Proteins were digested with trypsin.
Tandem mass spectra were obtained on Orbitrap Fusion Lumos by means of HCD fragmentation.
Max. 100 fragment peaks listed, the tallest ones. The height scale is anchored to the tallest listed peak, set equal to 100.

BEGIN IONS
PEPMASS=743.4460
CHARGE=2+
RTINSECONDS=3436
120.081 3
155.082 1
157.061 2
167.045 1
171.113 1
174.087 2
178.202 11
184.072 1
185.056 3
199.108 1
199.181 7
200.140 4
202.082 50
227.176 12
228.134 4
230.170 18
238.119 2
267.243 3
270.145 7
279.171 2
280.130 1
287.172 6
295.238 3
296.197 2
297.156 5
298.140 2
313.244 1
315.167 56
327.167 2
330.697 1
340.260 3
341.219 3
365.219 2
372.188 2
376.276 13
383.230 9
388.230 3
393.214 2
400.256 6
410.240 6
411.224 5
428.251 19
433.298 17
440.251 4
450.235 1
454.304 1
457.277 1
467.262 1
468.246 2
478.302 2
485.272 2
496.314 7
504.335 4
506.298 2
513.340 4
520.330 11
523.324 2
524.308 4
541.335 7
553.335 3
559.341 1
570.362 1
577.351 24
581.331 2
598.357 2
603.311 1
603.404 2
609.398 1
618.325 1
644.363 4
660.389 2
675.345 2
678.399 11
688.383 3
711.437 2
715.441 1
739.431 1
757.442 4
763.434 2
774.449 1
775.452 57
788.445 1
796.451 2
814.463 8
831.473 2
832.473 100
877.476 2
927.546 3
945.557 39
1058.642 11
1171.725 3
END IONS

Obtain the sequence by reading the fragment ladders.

A precursor at m/z 743.4460 with charge 2+ means a neutral mass of 1484.877 Da.

y series (read from the C-terminus; start 19.018, water plus a proton):
y1 376.276: +357.258 = K(+229.16)
y2 433.298: +57.022 = G
y3 520.330: +87.032 = S
y4 577.351: +57.021 = G
y5 678.399: +101.048 = T
y6 775.452: +97.053 = P
y7 832.473: +57.021 = G
y8 945.557: +113.084 = L/I
y9 1058.642: +113.085 = L/I
y10 1171.725: +113.083 = L/I
Beyond the last y ion, up to the whole peptide (MH+): 314.16 = an open gap

From the N-terminus, the b series, with one proton (1.007) as its origin:
b2 202.082: +201.075 = possibly N + S (order not shown)
b3 315.167: +113.085 = L/I
b4 428.251: +113.084 = L/I
b5 541.335: +113.084 = L/I
b7 711.437: +170.102 = possibly A + V, or G + L/I (order not shown)

That gives <gap 201.075>LLLLGPTGSGK[TMT6plex]; these steps do not settle the rest. I and L are not distinguished.

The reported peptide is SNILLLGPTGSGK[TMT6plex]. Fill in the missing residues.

- SN: calculated 201.075, observed 201.075
Its calculated mass is 1484.877 Da, and the precursor gives 1484.877.

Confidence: firm
Fragment annotation:
* 155.082 = int(GP)
* 171.113 = int(LG)
* 174.087 = a2+
* 184.072 = b2-H2O+
* 185.056 = b2-NH3+
* 199.108 = int(PT)
* 199.181 = int(IL-CO)
* 200.140 = int(NI-CO)
* 202.082 = b2+
* 227.176 = int(IL)
* 228.134 = int(NI)
* 230.170 = whole tag
* 287.172 = a3+
* 297.156 = b3-H2O+
* 298.140 = b3-NH3+
* 315.167 = b3+
* 340.260 = int(ILL)
* 341.219 = int(NIL)
* 376.276 = y1+
* 388.230 = y6++
* 400.256 = a4+
* 410.240 = b4-H2O+
* 411.224 = b4-NH3+
* 428.251 = b4+
* 433.298 = y2+
* 454.304 = int(NILL)
* 513.340 = a5+
* 520.330 = y3+
* 523.324 = b5-H2O+
* 524.308 = b5-NH3+
* 541.335 = b5+
* 559.341 = y4-H2O+
* 577.351 = y4+
* 660.389 = y5-H2O+
* 678.399 = y5+
* 711.437 = b7+
* 757.442 = y6-H2O+
* 775.452 = y6+
* 814.463 = y7-H2O+
* 832.473 = y7+
* 927.546 = y8-H2O+
* 945.557 = y8+
* 1058.642 = y9+
* 1171.725 = y10+